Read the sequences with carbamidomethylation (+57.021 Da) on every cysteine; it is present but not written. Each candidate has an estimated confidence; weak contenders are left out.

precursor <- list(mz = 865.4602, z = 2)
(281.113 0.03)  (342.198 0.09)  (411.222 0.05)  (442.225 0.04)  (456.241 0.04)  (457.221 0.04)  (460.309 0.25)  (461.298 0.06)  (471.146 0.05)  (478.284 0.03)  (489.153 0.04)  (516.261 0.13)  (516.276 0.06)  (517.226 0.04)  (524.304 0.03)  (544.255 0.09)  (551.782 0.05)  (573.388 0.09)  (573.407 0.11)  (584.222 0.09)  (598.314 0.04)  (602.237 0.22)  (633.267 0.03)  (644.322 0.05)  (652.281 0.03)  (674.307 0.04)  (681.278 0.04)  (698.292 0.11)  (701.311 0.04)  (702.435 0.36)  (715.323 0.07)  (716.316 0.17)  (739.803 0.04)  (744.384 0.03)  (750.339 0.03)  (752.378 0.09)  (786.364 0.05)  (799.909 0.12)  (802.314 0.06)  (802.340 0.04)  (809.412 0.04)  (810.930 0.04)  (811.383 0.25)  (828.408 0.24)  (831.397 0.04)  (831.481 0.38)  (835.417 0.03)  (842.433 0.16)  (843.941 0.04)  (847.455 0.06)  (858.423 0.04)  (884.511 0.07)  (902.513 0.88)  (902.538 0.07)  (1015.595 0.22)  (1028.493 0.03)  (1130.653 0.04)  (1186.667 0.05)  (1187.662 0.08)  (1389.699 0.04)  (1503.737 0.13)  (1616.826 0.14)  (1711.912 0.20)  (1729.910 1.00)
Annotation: b3 at 342.198, b4 at 457.221, y4 at 460.309, a5 at 516.261, b5 at 544.255, y5 at 573.388, b7-NH3 at 698.292, y6 at 702.435, b7 at 715.323, y14++ at 752.378, y15-H2O++ at 799.909, b8-NH3 at 811.383, b8 at 828.408, y7 at 831.481, y8-H2O at 884.511, y8 at 902.513, y9 at 1015.595, b10 at 1028.493, y11 at 1186.667, y14 at 1503.737, y15 at 1616.826, parent at 1729.910
Matches:
1. LLDDSGNIAEELSILK [0.99]
Modifications: none; Calculated mass: 1728.9145 Da; Explained intensity: 66%; Backbone bonds with an ion: 11 of 15; Protein: Selenoprotein F (SELENOF, A8YXY3); Location: 130-145

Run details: Organism: Bos taurus. The study compares the proteome of bovine embryos developed in vivo (recovered from superovulated, inseminated donors) with embryos produced in vitro, to assess the maternal contribution to early development. Pools of 4 grade-1 embryos at five stages (4-6 cell, 8-12 cell, morula, compact morula, blastocyst) were analysed by label-free quantitative nanoLC-MS/MS, with 3-4 pools per origin and stage. Digestion enzyme: trypsin. Data were collected on timsTOF.